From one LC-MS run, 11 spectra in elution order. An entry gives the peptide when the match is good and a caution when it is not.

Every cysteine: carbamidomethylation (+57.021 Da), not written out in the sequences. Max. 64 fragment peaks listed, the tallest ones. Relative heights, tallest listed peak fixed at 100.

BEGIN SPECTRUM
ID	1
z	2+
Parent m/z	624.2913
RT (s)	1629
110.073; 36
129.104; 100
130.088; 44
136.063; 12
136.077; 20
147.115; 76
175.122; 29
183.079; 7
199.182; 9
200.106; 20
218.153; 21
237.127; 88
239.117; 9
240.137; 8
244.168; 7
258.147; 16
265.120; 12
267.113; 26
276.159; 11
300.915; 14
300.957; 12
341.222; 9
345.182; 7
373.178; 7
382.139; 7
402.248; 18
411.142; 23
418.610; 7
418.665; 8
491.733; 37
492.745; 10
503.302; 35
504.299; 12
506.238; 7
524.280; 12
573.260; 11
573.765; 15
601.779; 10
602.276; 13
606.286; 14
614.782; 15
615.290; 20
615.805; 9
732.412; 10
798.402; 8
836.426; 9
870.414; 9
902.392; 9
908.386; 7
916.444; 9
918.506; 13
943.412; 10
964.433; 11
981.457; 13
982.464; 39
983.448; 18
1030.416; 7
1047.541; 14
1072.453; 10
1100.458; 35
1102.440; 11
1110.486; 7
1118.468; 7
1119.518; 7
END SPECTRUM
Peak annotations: 129.104 y1-H2O; 147.115 y1; 130.088 y1-NH3; 110.073 H immonium; 267.113 b2; 218.153 y2; 615.290 prec-H2O++; 136.077 Y immonium; 981.457 y9; 964.433 y9-NH3; 239.117 a2; 1030.416 b9; 382.139 b3; 1110.486 y10
Call: HEN(+0.98)AEVAYDAK (near certain)

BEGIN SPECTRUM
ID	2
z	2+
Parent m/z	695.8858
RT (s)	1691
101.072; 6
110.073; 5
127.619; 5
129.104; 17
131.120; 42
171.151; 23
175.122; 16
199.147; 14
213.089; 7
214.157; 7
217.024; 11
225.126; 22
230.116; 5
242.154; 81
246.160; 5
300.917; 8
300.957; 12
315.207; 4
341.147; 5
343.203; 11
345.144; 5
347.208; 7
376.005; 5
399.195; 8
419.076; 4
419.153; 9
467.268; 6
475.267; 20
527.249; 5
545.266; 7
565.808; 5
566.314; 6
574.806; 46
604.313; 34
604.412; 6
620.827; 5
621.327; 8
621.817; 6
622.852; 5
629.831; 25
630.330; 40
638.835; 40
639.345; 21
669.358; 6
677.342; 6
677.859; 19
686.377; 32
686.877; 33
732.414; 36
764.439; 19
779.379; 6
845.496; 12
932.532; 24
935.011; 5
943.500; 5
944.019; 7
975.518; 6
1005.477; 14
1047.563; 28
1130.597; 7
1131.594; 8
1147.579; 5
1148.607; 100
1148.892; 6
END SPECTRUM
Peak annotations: 1148.607 y10; 242.154 b2; 574.806 y10++; 630.330 y11-NH3++; 638.835 y11++; 732.414 y6; 604.313 y5; 686.877 prec-NH3++; 686.377 prec-H2O++; 1047.563 y9; 629.831 y11-H2O++; 932.532 y8; 225.126 b2-NH3; 475.267 y4; 175.122 y1; 845.496 y7; 343.203 b3; 1131.594 y10-NH3; 214.157 a2; 347.208 y3; 1130.597 y10-H2O; 545.266 b5; 101.072 Q immonium; 566.314 y10-H2O++ isotope; 230.116 internal QT; 527.249 b5-H2O; 345.144 internal QTD; 565.808 y10-H2O++; 246.160 y2; 315.207 a3
Call: IQTDSLKEQTAR selected as M+1 (near certain)

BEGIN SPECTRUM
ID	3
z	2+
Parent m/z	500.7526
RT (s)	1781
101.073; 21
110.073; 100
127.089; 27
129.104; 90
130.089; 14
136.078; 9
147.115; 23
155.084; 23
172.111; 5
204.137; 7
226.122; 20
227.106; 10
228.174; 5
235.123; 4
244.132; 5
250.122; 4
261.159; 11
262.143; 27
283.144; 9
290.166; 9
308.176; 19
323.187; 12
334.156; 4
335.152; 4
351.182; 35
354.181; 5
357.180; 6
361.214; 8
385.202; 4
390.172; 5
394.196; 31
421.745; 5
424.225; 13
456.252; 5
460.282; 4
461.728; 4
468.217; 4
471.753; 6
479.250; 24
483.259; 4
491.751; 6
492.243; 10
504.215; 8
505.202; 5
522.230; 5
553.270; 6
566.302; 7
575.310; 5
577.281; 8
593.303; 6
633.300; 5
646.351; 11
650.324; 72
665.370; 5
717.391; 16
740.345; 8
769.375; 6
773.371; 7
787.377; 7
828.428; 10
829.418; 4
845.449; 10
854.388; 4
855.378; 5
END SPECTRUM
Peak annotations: 110.073 H immonium; 129.104 y1-H2O; 650.324 y5; 351.182 b3; 394.196 y6++; 147.115 y1; 130.089 y1-NH3; 424.225 y3; 323.187 a3; 261.159 y2; 227.106 internal PE; 492.243 prec-NH3++; 136.078 Y immonium; 577.281 b5; 504.215 internal PEYN; 740.345 b6; 787.377 y6; 491.751 prec-H2O++; 769.375 y6-H2O; 553.270 y4; 390.172 internal PEY; 244.132 y2-NH3; 633.300 y5-NH3; 235.123 internal HP; 854.388 b7
Call: (+43.01)-GIHPEYNK (very likely)

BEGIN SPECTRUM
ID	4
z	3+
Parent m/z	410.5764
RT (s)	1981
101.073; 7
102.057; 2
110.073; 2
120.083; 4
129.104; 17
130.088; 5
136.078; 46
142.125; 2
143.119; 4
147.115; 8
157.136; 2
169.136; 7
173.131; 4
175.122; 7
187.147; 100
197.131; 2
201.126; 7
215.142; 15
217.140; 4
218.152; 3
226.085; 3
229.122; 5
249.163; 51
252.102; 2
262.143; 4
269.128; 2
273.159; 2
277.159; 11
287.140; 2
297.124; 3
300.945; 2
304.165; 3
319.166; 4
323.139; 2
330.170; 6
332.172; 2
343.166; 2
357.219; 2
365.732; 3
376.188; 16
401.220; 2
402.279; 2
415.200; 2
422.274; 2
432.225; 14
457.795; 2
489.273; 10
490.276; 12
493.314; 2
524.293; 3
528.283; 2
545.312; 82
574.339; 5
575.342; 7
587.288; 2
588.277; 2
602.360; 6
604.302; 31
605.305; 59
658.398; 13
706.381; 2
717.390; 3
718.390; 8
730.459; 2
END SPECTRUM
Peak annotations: 129.104 y1-H2O; 147.115 y1; 201.126 y2-NH3; 602.360 y6; 130.088 y1-NH3; 218.152 y2; 365.732 y7++; 226.085 b2-H2O; 297.124 b3-H2O; 457.795 y9++; 102.057 a1; 422.274 y8++; 287.140 a3; 493.314 y10++; 357.219 y7-NH3++; 402.279 y4; 730.459 y7
Call: ENAALKAEAIAK selected as M+1 (very likely)

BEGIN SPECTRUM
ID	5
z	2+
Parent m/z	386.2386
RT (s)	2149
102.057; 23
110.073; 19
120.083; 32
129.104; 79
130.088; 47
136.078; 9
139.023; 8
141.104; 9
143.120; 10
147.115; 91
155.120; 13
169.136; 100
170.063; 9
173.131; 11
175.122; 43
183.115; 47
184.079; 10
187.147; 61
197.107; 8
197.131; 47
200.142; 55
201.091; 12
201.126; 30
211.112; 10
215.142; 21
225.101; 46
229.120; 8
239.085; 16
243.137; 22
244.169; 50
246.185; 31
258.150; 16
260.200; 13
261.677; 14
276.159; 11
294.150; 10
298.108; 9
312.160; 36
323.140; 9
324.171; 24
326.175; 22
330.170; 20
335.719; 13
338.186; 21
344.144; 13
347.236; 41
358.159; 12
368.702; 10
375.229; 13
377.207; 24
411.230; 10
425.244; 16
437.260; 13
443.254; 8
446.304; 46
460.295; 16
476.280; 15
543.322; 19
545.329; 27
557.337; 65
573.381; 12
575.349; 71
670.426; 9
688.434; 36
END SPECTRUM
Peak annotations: -
Call: not identified

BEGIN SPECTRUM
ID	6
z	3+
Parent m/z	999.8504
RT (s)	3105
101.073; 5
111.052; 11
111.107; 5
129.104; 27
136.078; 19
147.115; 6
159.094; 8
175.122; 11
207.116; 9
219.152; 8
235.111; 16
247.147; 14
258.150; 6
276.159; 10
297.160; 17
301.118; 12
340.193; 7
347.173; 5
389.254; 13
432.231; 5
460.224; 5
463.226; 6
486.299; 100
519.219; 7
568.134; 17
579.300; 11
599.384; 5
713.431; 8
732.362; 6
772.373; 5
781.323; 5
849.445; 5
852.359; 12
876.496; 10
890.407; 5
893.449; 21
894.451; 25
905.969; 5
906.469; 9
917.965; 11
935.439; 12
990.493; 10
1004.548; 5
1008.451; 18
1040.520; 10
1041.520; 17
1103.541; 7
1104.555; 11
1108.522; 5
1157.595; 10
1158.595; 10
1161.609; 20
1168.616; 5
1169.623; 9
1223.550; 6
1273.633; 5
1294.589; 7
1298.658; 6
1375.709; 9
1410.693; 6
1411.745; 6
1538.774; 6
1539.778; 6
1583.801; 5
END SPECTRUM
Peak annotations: 486.299 y4; 129.104 y1-H2O; 1161.609 b10; 136.078 Y immonium; 297.160 internal PAQ; 917.965 y16++; 990.493 y17-H2O++; 876.496 y7; 276.159 y2; 1375.709 y12; 159.094 W immonium; 713.431 y6; 340.193 internal PLE; 147.115 y1; 258.150 y2-H2O; 1539.778 y13 isotope; 1538.774 y13; 599.384 y5; 101.073 Q immonium; 460.224 internal YPAQ; 1004.548 y8
Call: ILKPDGSTWYPAQYGGEQQYNIPLEK selected as M+2 (very likely)

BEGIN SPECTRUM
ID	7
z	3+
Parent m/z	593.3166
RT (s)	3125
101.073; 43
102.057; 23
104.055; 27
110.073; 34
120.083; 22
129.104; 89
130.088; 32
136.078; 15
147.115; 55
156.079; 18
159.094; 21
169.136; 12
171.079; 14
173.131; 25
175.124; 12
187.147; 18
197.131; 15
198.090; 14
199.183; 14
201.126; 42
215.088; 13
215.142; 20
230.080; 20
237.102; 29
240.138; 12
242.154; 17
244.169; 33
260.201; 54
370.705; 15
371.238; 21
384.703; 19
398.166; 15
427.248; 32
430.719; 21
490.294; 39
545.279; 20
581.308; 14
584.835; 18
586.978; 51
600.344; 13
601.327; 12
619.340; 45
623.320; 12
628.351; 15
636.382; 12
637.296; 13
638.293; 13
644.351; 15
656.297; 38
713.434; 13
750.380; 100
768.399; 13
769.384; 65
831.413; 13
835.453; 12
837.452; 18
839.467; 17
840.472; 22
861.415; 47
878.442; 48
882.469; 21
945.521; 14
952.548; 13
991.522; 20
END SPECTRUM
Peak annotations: 750.380 y6; 129.104 y1-H2O; 769.384 b7-NH3; 147.115 y1; 260.201 y2; 586.978 prec-H2O+++; 878.442 y7; 861.415 y7-NH3; 619.340 y5; 101.073 a1; 490.294 y4; 656.297 b6-NH3; 130.088 y1-NH3; 104.055 M immonium; 102.057 E immonium; 371.238 y3-H2O; 882.469 b8-NH3; 430.719 y7-H2O++; 991.522 y8; 384.703 b7-H2O++; 242.154 internal LQ; 198.090 b2-H2O; 768.399 b7-H2O; 601.327 y5-H2O
Call: QSAEKELLQMETELK selected as M+1 (near certain)

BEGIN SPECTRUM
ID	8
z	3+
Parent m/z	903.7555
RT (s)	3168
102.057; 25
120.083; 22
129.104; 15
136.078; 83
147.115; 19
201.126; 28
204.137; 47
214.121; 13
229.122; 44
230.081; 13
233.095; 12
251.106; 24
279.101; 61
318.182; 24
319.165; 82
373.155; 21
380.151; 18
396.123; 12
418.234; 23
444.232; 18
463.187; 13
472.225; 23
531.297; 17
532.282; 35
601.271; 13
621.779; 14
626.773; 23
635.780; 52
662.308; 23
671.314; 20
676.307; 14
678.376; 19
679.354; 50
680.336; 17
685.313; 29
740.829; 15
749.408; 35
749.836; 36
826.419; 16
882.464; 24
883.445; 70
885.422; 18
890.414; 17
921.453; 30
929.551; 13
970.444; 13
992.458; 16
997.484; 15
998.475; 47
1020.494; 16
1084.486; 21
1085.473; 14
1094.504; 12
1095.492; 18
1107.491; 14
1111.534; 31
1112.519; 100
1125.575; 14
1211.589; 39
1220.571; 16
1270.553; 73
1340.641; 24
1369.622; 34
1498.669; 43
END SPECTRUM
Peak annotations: 1112.519 y10; 136.078 Y immonium; 319.165 y3; 1270.553 b11; 883.445 y8; 279.101 b2; 635.780 b11++; 679.354 y6; 204.137 y2; 998.475 y9; 229.122 internal EV; 1498.669 b13; 1211.589 y11; 749.836 b13++; 532.282 y5; 1369.622 b12; 685.313 b12++; 201.126 internal EV-CO; 102.057 E immonium; 251.106 a2; 1340.641 y12; 662.308 y12-NH3++; 418.234 y4; 626.773 b11-H2O++; 120.083 F immonium; 1084.486 b9; 147.115 y1; 1095.492 y10-NH3; 380.151 b3; 826.419 y7; 740.829 b13-H2O++; 129.104 y1-H2O; 676.307 b12-H2O++; 230.081 internal ND; 214.121 internal VN; 463.187 b4-H2O; 1094.504 y10-H2O
Call: YDTTQGRFDGEVEVNDGFFNVN(+0.98)GK (near certain)

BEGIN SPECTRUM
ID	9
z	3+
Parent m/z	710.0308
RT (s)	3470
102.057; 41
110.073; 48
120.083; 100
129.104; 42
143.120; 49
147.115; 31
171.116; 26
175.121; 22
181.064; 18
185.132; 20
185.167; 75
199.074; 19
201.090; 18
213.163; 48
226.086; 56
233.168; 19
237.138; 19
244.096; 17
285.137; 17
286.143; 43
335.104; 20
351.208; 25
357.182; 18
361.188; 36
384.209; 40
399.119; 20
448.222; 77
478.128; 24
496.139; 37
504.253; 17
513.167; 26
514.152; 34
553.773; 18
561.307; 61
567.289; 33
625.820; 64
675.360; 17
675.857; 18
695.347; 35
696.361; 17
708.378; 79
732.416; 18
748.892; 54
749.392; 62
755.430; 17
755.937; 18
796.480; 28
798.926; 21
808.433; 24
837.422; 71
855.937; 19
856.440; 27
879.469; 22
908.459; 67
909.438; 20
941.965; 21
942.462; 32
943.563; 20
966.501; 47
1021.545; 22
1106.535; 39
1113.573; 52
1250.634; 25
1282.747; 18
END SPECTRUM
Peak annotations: 120.083 F immonium; 708.378 y6; 448.222 y4; 185.167 a2; 837.422 y7; 908.459 y8; 561.307 y5; 213.163 b2; 102.057 E immonium; 1106.535 b9; 361.188 y3; 567.289 y10-NH3++; 1021.545 y9; 175.121 y1; 553.773 b9++
Call: VLAEKCEFELAEFISGER selected as M+1 (near certain)

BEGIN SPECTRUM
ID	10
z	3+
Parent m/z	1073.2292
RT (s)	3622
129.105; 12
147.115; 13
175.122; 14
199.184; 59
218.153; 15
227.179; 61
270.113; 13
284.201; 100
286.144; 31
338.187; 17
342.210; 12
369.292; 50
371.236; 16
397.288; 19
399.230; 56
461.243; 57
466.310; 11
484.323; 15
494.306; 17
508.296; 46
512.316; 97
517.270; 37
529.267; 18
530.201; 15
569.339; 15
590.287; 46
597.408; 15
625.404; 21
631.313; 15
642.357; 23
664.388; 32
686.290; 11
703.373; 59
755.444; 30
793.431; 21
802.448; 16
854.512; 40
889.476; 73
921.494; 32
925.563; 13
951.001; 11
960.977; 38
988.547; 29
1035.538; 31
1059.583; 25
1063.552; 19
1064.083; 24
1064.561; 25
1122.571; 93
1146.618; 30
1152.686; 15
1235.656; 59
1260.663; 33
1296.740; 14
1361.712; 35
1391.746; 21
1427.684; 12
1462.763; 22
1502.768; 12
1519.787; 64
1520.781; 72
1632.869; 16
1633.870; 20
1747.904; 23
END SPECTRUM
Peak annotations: 284.201 internal LVA; 1122.571 y11; 1520.781 y15; 1235.656 y12; 399.230 internal EGVI; 508.296 y4; 854.512 b8; 960.977 y19++; 664.388 y6; 921.494 y9; 286.144 internal EGV; 1035.538 y10; 755.444 b7; 642.357 b6; 1391.746 y14; 793.431 y7; 397.288 internal LLVA; 529.267 b5; 338.187 y2; 530.201 internal PGDME; 1152.686 b11; 175.122 y1; 1296.740 b13; 270.113 internal PGD; 342.210 internal EVL; 1502.768 y15-H2O
Call: DGKEVLLVANIGSPGDMEGVISNGAEGVGLYR selected as M+1 (near certain)

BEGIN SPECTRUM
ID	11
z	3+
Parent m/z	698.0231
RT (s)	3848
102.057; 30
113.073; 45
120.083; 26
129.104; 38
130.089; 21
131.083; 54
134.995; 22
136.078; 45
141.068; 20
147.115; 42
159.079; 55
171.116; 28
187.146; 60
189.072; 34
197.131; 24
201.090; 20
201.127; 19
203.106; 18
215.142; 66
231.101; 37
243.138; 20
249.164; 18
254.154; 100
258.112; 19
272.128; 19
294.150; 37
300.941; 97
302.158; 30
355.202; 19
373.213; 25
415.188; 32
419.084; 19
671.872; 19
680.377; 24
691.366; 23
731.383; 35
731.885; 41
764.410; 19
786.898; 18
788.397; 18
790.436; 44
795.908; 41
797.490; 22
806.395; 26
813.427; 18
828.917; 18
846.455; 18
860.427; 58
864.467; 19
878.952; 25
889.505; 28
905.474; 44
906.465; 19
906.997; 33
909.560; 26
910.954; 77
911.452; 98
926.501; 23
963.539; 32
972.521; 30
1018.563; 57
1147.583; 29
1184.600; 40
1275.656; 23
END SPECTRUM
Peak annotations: 254.154 b3-H2O; 911.452 y15++ isotope; 910.954 y15++; 860.427 y14++; 1018.563 y8; 159.079 b2; 131.083 a2; 905.474 y7; 147.115 y1; 795.908 y13++; 731.885 y12++ isotope; 129.104 y1-H2O; 294.150 y2; 731.383 y12++; 102.057 E immonium; 1147.583 y9; 806.395 y6; 120.083 F immonium; 878.952 y15-CH4SO++; 373.213 b4; 691.366 y5; 1275.656 y10; 130.089 y1-NH3; 141.068 b2-H2O; 355.202 b4-H2O; 788.397 y6-H2O; 786.898 y13-H2O++
Call: GTLTEESVQEIVDHFIM(+15.99)K (near certain)

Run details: Five meat-spoiling bacteria (Brochothrix thermosphacta and four lactic acid bacteria of the genera Carnobacterium and Leuconostoc) were grown in a meat simulation medium under constant aeration with air, 100% N2, 30% CO2/70% O2 or 30% CO2/70% N2. The study asks how oxygen and carbon dioxide reshape each species' proteome, using label-free quantitative proteomics of exponential-phase cells from triplicate cultures. Sample conditions: material: bacterial cells; medium: meat simulation medium; time: exponential growth phase. Peptides were produced with trypsin as the protease. Note that the data were acquired on Q Exactive HF-X with HCD fragmentation.